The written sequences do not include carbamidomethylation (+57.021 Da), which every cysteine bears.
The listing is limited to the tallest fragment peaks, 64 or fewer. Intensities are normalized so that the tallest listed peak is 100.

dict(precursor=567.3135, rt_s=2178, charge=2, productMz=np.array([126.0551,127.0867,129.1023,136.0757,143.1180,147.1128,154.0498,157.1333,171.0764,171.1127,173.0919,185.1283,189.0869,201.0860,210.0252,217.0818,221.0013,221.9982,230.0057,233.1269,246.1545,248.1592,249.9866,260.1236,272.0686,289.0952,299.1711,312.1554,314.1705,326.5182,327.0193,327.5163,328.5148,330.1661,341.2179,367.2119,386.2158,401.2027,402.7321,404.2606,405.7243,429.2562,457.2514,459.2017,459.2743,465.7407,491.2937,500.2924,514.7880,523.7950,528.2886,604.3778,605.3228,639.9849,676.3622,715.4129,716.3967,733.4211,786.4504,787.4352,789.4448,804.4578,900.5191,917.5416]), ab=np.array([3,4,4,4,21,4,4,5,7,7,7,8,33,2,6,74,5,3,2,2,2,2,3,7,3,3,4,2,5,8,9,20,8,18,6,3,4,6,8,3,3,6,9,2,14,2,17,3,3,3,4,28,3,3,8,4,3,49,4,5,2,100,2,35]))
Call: SEIAELSRTK
Conf.: 0.99
Modified residues: none | Theoretical neutral mass: 1132.6088 Da | Intensity explained: 70% | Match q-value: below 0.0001 | From protein: Dynactin subunit 1 (LOC113492373, A0A7E5VBP3) | Organism: Trichoplusia ni
Marked peaks:
y_1-H2O: 129.1023
y_1: 147.1128
int(IA-CO): 157.1333
int(AE-CO): 173.0919
int(IA): 185.1283
a_2: 189.0869
int(AE): 201.0860
b_2: 217.0818
y_2: 248.1592
b_3-H2O: 312.1554
int(EIA): 314.1705
b_3: 330.1661
y_6++: 367.2119
b_4: 401.2027
y_7++: 402.7321
y_3: 404.2606
y_8++: 459.2743
y_4: 491.2937
y_9-H2O++: 514.7880
y_9++: 523.7950
y_5: 604.3778
y_6-H2O: 715.4129
y_6-NH3: 716.3967
y_6: 733.4211
y_7-H2O: 786.4504
y_7-NH3: 787.4352
y_7: 804.4578
y_8-NH3: 900.5191
y_8: 917.5416

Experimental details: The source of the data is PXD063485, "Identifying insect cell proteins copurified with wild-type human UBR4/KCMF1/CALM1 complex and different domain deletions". Sample origin: Trichoplusia ni. Sample details: strain: High Five cells; material: purified recombinant human UBR4/KCMF1/CALM1 complex with copurified insect proteins; extract: HisTrap affinity and size-exclusion purification. Cleaved with trypsin. Fragment spectra were generated by HCD and measured on Orbitrap Exploris 480.